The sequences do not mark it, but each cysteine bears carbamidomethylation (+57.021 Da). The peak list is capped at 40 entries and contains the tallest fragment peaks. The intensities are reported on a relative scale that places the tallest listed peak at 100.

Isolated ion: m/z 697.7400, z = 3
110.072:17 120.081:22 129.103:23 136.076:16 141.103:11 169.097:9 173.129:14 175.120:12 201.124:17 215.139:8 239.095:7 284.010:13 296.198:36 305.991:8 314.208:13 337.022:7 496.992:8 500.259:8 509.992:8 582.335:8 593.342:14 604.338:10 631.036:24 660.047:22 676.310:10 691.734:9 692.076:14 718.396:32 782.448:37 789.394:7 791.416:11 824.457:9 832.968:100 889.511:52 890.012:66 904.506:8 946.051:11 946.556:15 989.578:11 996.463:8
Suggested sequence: LSIITKDLFQVAFNRVAR, highly likely, 90%
Mods: none | Chemical formula: C96H159N27O25 | Precursor mass error: -0.9 ppm | Backbone bonds with an ion: 8 of 17 | Protein: Cytoplasmic dynein 1 heavy chain 1 (DYNC1H1, Q14204) | Protein positions: 3856-3873 | Protein's organism: Homo sapiens | Measured neutral mass: 2090.198 Da | Order not fixed by the main ion series: D7-L8, F9-A17
Assigned peaks: 175.120: y1, 604.338: y10²⁺, 718.396: y12²⁺, 782.448: y13²⁺, 832.968: y14²⁺, 889.511: y15²⁺, 593.342: y15³⁺, 946.051: y16²⁺, 631.036: y16³⁺, 660.047: y17³⁺, 201.124: b2, 314.208: b3, 824.457: y14-NH3²⁺, 296.198: b3-H2O, 173.129: a2, 691.734: precursor-H2O³⁺, 215.139: IT internal, 120.081: F immonium, 890.012: y15²⁺ M+1, 946.556: y16²⁺ M+1

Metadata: The sample was prepared from Homo sapiens. Peptides were generated by digestion with trypsin. The experiment used HCD for fragmentation.